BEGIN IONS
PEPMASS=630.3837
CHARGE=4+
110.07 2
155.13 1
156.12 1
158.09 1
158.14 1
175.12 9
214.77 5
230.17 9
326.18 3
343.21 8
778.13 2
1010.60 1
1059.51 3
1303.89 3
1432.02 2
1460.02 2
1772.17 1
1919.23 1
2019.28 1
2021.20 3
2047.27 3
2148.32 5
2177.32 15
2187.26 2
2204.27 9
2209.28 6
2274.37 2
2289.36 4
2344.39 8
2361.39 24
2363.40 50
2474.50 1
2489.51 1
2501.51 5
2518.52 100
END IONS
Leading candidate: [TMT6plex]-K[TMT6plex]SAK[TMT6plex]K[TMT6plex]PQSSSTEPAR
How sure: highly likely
Calculated monoisotopic mass: 2517.5050 Da | Bonds covered: 5 of 14 | From protein: Hepatoma-derived growth factor-related protein 2 (HDGFL2, Q7Z4V5) | Order taken from the database: K1-K5, P6-S8, S9-T11, P13-A14
Peaks accounted for: 175.12 y1; 343.21 y3; 1059.51 y10; 1460.02 b5; 1772.17 b8; 2047.27 b11; 2344.39 b14; 158.09 y1-NH3; 326.18 y3-NH3; 1432.02 a5; 2019.28 a11; 2518.52 prec; 230.17 cleaved tag

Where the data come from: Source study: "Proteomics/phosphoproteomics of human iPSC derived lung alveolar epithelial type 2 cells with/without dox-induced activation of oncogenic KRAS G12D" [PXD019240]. Sample source (organism): Homo sapiens. Sample conditions: strain: iPSC line with NKX2-1 GFP and SFTPC tdTomato reporters; material: iPSC-derived alveolar epithelial type 2 cells; genotype: doxycycline-inducible KRAS G12D in AAVS1; extract: whole proteome; tmt mix: doxycycline vs vehicle. Digestion was done with trypsin. The instrument used was Q Exactive HF-X. Processing: isotope clusters collapsed and converted to charge 1; other peaks left as measured.